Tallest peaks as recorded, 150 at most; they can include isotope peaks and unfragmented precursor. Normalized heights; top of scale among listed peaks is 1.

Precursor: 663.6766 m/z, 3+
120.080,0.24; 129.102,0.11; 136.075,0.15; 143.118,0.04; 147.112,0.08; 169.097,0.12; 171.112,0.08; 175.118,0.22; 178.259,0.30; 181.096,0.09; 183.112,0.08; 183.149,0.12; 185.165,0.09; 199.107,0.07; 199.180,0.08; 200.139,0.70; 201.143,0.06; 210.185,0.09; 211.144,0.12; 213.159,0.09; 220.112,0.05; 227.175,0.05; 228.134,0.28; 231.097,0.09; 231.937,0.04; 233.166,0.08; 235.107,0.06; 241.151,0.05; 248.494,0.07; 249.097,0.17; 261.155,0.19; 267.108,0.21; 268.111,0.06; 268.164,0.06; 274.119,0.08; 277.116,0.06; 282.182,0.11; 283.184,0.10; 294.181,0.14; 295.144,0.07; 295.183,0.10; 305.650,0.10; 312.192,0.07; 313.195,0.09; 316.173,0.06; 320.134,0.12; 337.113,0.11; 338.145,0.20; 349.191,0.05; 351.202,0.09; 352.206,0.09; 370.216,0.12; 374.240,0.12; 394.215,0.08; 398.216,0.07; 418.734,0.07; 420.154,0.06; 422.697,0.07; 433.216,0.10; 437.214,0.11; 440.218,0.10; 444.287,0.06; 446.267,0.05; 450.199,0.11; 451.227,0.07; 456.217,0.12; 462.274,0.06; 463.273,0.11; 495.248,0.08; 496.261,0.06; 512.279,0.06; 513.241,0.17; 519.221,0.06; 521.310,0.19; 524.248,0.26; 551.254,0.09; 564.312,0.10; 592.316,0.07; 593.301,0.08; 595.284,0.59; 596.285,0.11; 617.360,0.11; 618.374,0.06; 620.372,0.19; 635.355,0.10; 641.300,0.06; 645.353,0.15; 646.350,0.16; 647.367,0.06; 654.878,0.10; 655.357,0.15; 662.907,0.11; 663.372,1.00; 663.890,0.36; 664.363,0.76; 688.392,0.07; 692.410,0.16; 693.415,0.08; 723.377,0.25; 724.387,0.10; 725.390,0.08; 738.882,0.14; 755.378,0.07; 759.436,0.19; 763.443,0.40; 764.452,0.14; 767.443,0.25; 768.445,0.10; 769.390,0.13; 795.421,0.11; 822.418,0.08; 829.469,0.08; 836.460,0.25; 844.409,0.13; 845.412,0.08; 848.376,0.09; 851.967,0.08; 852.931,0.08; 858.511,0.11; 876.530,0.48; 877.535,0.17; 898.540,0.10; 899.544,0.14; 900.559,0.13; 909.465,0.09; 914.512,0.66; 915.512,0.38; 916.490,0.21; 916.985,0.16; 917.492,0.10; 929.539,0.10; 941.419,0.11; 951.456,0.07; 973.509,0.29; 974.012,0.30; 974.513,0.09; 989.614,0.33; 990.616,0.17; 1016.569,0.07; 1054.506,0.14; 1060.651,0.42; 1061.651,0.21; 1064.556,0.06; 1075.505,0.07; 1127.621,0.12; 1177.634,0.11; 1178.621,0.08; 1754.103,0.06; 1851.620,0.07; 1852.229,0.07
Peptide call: NITEVGTM[+15.9949]NVFFVFLNK
Probability correct: 99%
Modifications: oxidation on M8 | Chemical formula: C92H141N21O26S | Monoisotopic mass: 1988.0077 Da | Mass error: +0.1 ppm | Share of listed intensity explained: 18% | Backbone bonds with an ion: 9 of 16 | Order not fixed by the main ion series: N1-I2, T3-M8, N9-V10
Fragment assignments: 200.139: a2+, 914.512: y7+, 915.512: y7+ iso1, 228.134: b2+, 767.443: y6+, 120.080: Imm-F, 620.372: y5+, 521.310: y4+, 261.155: y2+, 1127.621: y9+, 374.240: y3+, 129.102: y1-H2O+, 768.445: y6+ iso1, 564.312: y9++, 147.112: y1+, 1075.505: b10+, 201.143: a2+ iso1, 420.154: GTM[+15.9949]N internal

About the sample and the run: Sample details: organism: Saccharomyces cerevisiae. Digestion: trypsin. Fragmentation technique: HCD.